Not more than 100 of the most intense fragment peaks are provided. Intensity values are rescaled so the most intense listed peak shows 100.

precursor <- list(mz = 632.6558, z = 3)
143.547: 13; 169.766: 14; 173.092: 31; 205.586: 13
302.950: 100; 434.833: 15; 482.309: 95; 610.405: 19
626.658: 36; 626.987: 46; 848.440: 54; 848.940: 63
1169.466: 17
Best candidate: EAGGASREENGEVKPLPR
Chance of being right: 0.60
Peaks accounted for:
- a2, 173.09
- y4, 482.31
- y5, 610.41
- prec-18^3, 626.66
- prec-17^3, 626.99
- y16^2, 848.44
- y16^2 13C, 848.94
- b12-18, 1169.47

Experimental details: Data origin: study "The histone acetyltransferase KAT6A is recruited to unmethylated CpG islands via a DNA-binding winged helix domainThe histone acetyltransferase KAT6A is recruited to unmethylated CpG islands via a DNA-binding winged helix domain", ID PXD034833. Derived from Homo sapiens. Digestion protease: trypsin. Mass spectrometer Q Exactive HF, fragmentation HCD.